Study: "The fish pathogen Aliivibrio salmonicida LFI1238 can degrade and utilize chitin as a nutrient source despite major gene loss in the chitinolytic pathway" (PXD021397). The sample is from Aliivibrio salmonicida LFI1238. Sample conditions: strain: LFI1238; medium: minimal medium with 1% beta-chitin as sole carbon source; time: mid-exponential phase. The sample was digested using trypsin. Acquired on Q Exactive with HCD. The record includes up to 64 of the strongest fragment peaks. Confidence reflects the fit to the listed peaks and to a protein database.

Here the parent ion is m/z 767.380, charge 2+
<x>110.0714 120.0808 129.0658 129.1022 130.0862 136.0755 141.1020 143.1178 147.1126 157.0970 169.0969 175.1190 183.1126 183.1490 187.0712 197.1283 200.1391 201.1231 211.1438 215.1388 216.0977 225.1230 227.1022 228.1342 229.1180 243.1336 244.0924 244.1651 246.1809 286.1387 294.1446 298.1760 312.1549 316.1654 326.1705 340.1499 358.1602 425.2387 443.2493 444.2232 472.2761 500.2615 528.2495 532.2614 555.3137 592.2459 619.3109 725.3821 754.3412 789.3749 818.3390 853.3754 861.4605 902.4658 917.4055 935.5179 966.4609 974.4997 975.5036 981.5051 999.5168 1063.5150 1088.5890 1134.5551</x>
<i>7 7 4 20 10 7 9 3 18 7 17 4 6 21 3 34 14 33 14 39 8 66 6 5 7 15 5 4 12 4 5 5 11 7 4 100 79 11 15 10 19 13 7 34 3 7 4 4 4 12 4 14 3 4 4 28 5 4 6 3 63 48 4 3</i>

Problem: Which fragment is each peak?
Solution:
mz,ion
147.1126,y1 +K
246.1809,y2 +V
472.2761,y4 +PE
619.3109,y5 +M[Oxidation]
853.3754,y7 +SM[Oxidation]
966.4609,y8 +L
1063.5150,y9 +P
532.2614,y9(2+)
243.1336,b2 +EL
358.1602,b3 +D
129.1022,y1-H2O
130.0862,y1-NH3
555.3137,y5-CH4SO
789.3749,y7-CH4SO
902.4658,y8-CH4SO
999.5168,y9-CH4SO
500.2615,y9-CH4SO(2+)
225.1230,b2-H2O
340.1499,b3-H2O
215.1388,a2
183.1126,internal LS-H2O
183.1490,internal IP-CO
201.1231,internal LS
211.1438,internal IP
227.1022,internal PE
229.1180,internal LD
298.1760,internal PLS
326.1705,internal DIP
592.2459,internal PLSM[Oxidation]M[Oxidation]

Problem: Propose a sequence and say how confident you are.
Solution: ELDIPLSM[Oxidation]M[Oxidation]PEVK
ID confidence: 99%
Alternatives: none close